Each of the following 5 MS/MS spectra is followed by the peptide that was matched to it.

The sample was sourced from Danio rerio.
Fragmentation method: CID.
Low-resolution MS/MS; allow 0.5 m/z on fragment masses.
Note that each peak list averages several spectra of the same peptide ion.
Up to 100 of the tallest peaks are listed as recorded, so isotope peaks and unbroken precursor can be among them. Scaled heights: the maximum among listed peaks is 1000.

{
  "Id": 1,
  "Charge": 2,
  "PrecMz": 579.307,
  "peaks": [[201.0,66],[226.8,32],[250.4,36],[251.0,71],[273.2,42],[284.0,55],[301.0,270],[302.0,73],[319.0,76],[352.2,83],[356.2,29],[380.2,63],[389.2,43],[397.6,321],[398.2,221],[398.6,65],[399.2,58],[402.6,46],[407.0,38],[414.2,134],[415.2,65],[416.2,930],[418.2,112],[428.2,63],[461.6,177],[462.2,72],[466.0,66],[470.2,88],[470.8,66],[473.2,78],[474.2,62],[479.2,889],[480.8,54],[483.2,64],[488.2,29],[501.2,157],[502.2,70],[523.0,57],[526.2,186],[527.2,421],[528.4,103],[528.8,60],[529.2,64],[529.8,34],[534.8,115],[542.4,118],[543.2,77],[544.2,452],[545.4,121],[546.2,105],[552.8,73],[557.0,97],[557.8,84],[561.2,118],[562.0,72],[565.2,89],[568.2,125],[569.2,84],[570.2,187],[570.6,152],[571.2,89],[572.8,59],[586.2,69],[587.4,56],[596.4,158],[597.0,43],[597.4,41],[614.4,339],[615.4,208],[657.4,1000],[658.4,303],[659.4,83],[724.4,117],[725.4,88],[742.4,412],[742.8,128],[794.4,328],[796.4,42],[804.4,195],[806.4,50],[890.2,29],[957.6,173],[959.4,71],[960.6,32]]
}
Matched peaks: [(416.2, "y4+"), (544.2, "y5+ +Q"), (657.4, "y6+ +L"), (794.4, "y7+ +H"), (397.6, "y7++"), (957.6, "y8+ +Y"), (479.2, "y8++"), (201.0, "b2+ +TV"), (501.2, "b4+ +YH"), (614.4, "b5+ +L"), (742.4, "b6+ +Q"), (526.2, "y5-H2O+"), (483.2, "b4-H2O+"), (596.4, "b5-H2O+"), (724.4, "b6-H2O+"), (473.2, "a4+"), (570.2, "precursor-H2O++"), (502.2, "b4+ isotope"), (658.4, "y6+ isotope")]
Plausible peptides:
- TVYHLQPSGR (99%)
Chemical formula: C51H80N16O15
Calculated mass: 1156.5989 Da
Backbone bonds with an ion: 5 of 9

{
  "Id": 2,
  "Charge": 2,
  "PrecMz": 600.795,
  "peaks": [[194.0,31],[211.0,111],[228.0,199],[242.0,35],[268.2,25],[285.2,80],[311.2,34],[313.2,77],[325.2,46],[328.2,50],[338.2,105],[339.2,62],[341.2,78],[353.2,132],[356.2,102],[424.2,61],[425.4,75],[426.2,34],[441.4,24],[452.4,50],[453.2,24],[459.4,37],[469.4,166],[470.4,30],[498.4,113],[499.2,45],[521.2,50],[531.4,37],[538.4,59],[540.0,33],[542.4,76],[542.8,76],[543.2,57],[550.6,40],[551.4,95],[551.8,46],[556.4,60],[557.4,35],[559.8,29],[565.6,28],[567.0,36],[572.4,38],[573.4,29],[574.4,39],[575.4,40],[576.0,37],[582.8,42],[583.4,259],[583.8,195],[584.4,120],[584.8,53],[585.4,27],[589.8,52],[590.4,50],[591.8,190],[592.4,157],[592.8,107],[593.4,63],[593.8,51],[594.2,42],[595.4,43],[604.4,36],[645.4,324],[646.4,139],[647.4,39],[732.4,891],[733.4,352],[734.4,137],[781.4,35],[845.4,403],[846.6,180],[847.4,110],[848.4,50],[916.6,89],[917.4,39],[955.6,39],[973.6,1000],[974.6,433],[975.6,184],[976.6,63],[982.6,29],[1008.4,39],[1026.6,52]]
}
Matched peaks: [(498.4, "y3+ +C(+57.02)YR"), (645.4, "y4+ +F"), (732.4, "y5+ +S"), (845.4, "y6+ +L"), (916.6, "y7+ +A"), (973.6, "y8+ +G"), (551.4, "y9++ +Q"), (228.0, "b2+ +VQ"), (285.2, "b3+ +G"), (356.2, "b4+ +A"), (469.4, "b5+ +L"), (556.4, "b6+ +S"), (1026.6, "b9+ +FC(+57.02)Y"), (955.6, "y8-H2O+"), (211.0, "b2-NH3+"), (268.2, "b3-NH3+"), (452.4, "b5-NH3+"), (538.4, "b6-H2O+"), (328.2, "a4+"), (338.2, "y2+ or b4-H2O+"), (591.8, "precursor-H2O++"), (470.4, "b5+ isotope"), (499.2, "y3+ isotope"), (646.4, "y4+ isotope"), (733.4, "y5+ isotope"), (846.6, "y6+ isotope"), (917.4, "y7+ isotope"), (974.6, "y8+ isotope")]
Plausible peptides:
- VQGALSFC(+57.02)YR (99%)
Chemical formula: C53H81N15O15S
Calculated mass: 1199.5757 Da
Backbone bonds with an ion: 8 of 9

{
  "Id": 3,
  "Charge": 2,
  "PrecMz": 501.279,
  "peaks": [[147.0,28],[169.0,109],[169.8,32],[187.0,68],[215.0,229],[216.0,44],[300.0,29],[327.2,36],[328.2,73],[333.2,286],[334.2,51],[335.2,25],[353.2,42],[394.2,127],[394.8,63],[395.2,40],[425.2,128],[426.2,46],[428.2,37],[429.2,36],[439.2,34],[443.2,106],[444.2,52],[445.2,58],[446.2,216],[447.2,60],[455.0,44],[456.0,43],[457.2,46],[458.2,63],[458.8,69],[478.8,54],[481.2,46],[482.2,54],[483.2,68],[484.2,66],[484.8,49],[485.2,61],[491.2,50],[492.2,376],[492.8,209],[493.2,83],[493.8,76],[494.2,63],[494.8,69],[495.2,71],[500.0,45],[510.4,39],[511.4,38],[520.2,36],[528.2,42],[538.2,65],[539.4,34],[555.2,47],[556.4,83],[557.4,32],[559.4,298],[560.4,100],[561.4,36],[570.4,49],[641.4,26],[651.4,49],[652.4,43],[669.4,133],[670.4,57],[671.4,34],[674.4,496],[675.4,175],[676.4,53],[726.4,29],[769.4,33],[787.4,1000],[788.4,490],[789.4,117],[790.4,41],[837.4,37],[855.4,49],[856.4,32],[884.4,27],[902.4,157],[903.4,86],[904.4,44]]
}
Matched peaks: [(333.2, "y3+ +GEK"), (446.2, "y4+ +L"), (559.4, "y5+ +I"), (674.4, "y6+ +D"), (787.4, "y7+ +L"), (394.2, "y7++"), (902.4, "y8+ +D"), (215.0, "b2+ +VD"), (328.2, "b3+ +L"), (443.2, "b4+ +D"), (556.4, "b5+ +I"), (669.4, "b6+ +L"), (726.4, "b7+ +G"), (855.4, "b8+ +E"), (425.2, "b4-H2O+"), (538.2, "b5-H2O+"), (651.4, "b6-H2O+"), (837.4, "b8-H2O+"), (641.4, "a6+"), (492.2, "precursor-H2O++"), (426.2, "b4-H2O+ isotope"), (447.2, "y4+ isotope"), (557.4, "b5+ isotope"), (560.4, "y5+ isotope"), (670.4, "b6+ isotope"), (675.4, "y6+ isotope"), (788.4, "y7+ isotope"), (856.4, "b8+ isotope"), (903.4, "y8+ isotope")]
Plausible peptides:
- VDLDILGEK (99%)
Chemical formula: C44H76N10O16
Calculated mass: 1000.5441 Da
Backbone bonds with an ion: 8 of 8

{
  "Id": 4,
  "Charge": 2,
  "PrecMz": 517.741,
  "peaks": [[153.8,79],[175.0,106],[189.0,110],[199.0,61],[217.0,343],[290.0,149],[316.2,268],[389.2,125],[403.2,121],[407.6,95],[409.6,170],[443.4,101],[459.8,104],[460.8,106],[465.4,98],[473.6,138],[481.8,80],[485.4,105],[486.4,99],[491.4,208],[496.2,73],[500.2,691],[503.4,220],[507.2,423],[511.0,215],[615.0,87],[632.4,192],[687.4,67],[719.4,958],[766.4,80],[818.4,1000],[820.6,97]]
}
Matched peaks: [(175.0, "y1+ +R"), (290.0, "y2+ +D"), (389.2, "y3+ +V"), (503.4, "y4+ +N"), (632.4, "y5+ +E"), (719.4, "y6+ +S"), (818.4, "y7+ +V"), (217.0, "b2+ +SE"), (316.2, "b3+ +V"), (403.2, "b4+ +S"), (465.4, "y8-H2O++"), (199.0, "b2-H2O+"), (189.0, "a2+")]
Plausible peptides:
- SEVSENVDR (99%)
Chemical formula: C40H67N13O19
Calculated mass: 1033.4676 Da
Backbone bonds with an ion: 7 of 8

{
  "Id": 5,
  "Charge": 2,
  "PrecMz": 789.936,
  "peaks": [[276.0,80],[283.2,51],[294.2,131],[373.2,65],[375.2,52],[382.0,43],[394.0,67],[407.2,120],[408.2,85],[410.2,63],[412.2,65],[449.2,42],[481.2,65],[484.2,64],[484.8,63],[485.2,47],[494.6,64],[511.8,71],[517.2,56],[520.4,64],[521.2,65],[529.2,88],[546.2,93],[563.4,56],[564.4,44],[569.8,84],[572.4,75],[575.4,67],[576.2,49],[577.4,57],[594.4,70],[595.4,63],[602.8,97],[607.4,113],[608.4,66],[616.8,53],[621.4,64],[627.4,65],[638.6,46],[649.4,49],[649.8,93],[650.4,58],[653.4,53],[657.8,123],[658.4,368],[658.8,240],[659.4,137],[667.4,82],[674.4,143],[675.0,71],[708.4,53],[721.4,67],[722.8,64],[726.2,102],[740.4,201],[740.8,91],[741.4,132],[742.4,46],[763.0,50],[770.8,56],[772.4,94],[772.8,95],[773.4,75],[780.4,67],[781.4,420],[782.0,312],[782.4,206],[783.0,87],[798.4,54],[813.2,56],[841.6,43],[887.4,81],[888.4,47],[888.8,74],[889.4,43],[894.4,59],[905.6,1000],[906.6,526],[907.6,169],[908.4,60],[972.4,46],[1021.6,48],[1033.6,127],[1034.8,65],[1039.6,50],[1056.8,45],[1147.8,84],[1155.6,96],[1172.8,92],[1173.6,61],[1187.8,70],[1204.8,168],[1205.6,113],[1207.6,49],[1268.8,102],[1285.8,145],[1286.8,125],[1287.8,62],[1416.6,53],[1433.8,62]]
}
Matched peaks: [(294.2, "y2+ +FK"), (407.2, "y3+ +I"), (520.4, "y4+ +I"), (607.4, "y5+ +S"), (721.4, "y6+ +N"), (905.6, "y8+ +PS"), (1033.6, "y9+ +K"), (1147.8, "y10+ +N"), (1204.8, "y11+ +G"), (602.8, "y11++"), (740.4, "y13++ +FQ"), (375.2, "b3+ +VFQ"), (546.2, "b5+ +GN"), (674.4, "b6+ +K"), (1285.8, "b12+"), (529.2, "b5-NH3+"), (1155.6, "b11-NH3+"), (906.6, "y8+ isotope"), (1286.8, "b12+ isotope")]
Plausible peptides:
- VFQGNKPSNSIIFK (99%)
Chemical formula: C73H115N19O20
Calculated mass: 1577.8566 Da
Backbone bonds with an ion: 10 of 13